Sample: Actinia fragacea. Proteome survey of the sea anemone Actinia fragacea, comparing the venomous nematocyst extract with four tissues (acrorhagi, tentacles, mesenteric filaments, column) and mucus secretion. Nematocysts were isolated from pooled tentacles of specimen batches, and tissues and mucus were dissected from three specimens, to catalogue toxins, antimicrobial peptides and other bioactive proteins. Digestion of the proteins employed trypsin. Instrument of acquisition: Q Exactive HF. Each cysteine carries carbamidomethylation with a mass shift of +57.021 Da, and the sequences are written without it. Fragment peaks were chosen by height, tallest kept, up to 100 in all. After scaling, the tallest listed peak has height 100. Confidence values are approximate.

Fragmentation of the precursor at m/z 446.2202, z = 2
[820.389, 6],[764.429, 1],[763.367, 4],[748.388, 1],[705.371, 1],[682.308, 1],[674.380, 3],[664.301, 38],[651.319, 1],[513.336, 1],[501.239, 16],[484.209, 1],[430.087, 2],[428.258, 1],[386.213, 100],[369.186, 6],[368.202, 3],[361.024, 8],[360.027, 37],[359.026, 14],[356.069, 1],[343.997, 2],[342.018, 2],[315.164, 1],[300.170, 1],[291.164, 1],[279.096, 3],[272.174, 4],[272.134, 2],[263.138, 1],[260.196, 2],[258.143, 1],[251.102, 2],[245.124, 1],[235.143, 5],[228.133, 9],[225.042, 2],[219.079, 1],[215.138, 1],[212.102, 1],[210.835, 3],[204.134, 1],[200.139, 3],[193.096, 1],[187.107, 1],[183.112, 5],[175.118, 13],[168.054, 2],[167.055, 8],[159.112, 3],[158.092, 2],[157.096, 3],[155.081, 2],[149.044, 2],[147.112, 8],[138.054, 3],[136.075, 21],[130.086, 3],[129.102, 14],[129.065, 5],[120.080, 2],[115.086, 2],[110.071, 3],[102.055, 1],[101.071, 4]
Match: AGVYDPNR
Confidence in the match: secure, 99%
Other contenders: n/a
PTMs: none
Formula: C38H58N12O13
Theoretical neutral mass: 890.4246 Da
Mass error: +1.4 ppm
Cleavages seen: 6 of 7
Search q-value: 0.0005
Precursor neutral mass: 890.426 Da
Residues whose order the peaks leave open: P6-N7
Peak identities: 101.071 a2, 129.065 b2, 129.102 int(GV-CO), 136.075 imm(Y), 157.096 int(GV), 158.092 y1-NH3, 175.118 y1, 200.139 a3, 212.102 int(PN), 228.133 b3, 235.143 int(VY-CO), 251.102 int(YD-CO), 263.138 int(VY), 272.134 y2-NH3, 279.096 int(YD), 368.202 y3-H2O, 369.186 y3-NH3, 386.213 y3, 484.209 y4-NH3, 501.239 y4, 664.301 y5, 763.367 y6, 820.389 y7